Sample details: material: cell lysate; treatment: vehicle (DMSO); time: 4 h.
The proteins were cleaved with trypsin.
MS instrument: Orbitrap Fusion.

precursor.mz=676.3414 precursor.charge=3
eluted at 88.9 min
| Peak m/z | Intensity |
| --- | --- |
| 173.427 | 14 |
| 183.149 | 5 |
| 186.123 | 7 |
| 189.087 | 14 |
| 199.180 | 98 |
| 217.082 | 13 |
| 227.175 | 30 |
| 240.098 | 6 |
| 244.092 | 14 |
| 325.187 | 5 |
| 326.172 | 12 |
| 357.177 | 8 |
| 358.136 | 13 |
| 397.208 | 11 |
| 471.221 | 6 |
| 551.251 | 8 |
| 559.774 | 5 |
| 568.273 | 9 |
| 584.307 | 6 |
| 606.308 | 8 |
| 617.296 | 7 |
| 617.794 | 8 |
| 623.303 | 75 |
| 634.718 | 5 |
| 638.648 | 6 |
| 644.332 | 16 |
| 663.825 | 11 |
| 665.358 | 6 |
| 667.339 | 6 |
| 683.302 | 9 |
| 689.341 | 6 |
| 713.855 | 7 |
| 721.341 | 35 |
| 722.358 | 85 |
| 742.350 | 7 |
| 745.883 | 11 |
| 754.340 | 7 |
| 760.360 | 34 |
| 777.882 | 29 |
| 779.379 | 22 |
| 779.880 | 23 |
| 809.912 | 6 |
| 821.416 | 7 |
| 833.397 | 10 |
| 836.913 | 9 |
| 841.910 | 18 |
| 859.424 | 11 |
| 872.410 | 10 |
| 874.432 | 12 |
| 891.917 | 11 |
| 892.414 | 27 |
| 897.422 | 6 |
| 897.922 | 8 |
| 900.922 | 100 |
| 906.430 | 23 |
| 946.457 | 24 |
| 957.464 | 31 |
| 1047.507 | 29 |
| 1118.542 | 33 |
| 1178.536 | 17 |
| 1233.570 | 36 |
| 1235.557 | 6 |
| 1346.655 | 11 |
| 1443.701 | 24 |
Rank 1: ILGGENPLDATSVHPESYK
Probability: 99%
Other possibilities: nothing close
Chemical formula: C89H139N23O31
Theoretical neutral mass: 2026.0007 Da
Protein: Tex-like protein N-terminal domain protein (CLOSTASPAR_00923, C0CVC0)
Taxon: [Clostridium] asparagiforme
Observed mass: 2026.002 Da
Stretches of unproven order: G4-E5, P15-E16, S17-K19
Peak annotations: 189.087 is int. TS, 199.180 is a2+, 217.082 is int. ES, 227.175 is b2+, 244.092 is int. EN, 325.187 is int. NPL, 326.172 is int. PLD, 357.177 is int. LGGE, 358.136 is int. GGEN, 397.208 is y3+, 559.774 is y10++, 584.307 is b6+, 617.296 is y11++, 617.794 is y11++ iso1, 623.303 is y5+, 638.648 is y18+++, 722.358 is y13++, 742.350 is y6-H2O+, 760.360 is y6+, 779.379 is y14++, 779.880 is y14++ iso1, 859.424 is y7+, 872.410 is y16++, 891.917 is y17-H2O++, 892.414 is y17-NH3++, 900.922 is y17++, 946.457 is y8+, 957.464 is y18++, 1047.507 is y9+, 1118.542 is y10+, 1233.570 is y11+, 1346.655 is y12+, 1443.701 is y13+